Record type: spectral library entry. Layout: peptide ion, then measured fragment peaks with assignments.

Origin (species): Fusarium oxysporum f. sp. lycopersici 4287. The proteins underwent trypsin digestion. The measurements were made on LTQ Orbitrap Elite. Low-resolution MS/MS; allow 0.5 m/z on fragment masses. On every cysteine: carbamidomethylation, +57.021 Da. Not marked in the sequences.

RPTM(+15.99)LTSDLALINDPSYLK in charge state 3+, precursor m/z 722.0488
129.1 9
130.1 8
136.1 12 imm. Y
147.2 14 y1
157.2 10
185.1 14
199.2 15
201.1 10
215.2 7
233.1 10
260.2 10 y2
330.1 14
335.9 11
345.0 8
348.2 14
358.8 24 b6++
397.3 8
423.3 8 y3
433.2 9
437.4 7
450.8 11
459.9 35 b8++
461.4 14
493.5 7 y4-NH3
502.4 15 b4
510.3 11 y4
516.5 29 b9++
543.2 14
552.1 20 b10++
557.5 8
592.4 10
607.4 100 y5
608.4 35
613.3 15
615.5 16
621.3 7
646.4 15
690.4 10
692.4 9
716.3 11
803.5 9 b7
820.5 9
836.5 51 y7
837.5 13 y7 isotope
854.6 27
918.5 73 b8
919.6 34 b8 isotope
949.6 34 y8
950.7 10 y8 isotope
967.7 8
1010.6 8
1031.6 20 b9
1032.6 11 b9 isotope
1038.8 19
1039.7 10
1062.7 15 y9
1102.7 54 b10
1103.7 24 b10 isotope
1119.7 12
1123.8 8
1133.6 7 y10
1151.8 11
1187.7 8
1215.8 17 b11
Confidence: very strong

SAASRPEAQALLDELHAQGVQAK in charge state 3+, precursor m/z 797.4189
129.1 100 y1-H2O
159.0 69 b2
185.1 27
198.3 25
199.1 27
200.1 32 y2-H2O
213.0 36
229.2 34
230.2 39 b3
286.3 46
296.2 41
323.2 25
328.1 60
329.1 53
358.2 26
367.0 35
404.3 32
411.3 48
420.1 52
420.9 56
471.9 38
485.6 71
495.1 53
502.2 46 y5
517.0 38
533.4 59
547.6 45
551.3 57
569.9 59
581.2 40
583.9 35
601.8 36
612.5 38
622.5 34
629.8 33
640.2 46 y18+++
664.7 37
668.5 33
693.3 52
696.2 39
701.5 64 y7
727.6 37
751.7 37
752.8 31
766.4 32
769.8 33
792.0 58
807.5 39
808.1 31
838.6 44 y8
881.7 40
969.6 60 b10
975.2 31
995.7 36
1023.5 29 b20++
1024.1 30
1068.8 40
1082.6 31 b11
1087.8 29
1119.1 26
1121.2 27
1122.8 44 b22++
1195.7 35 b12 or y11
1309.2 48
Confidence: very strong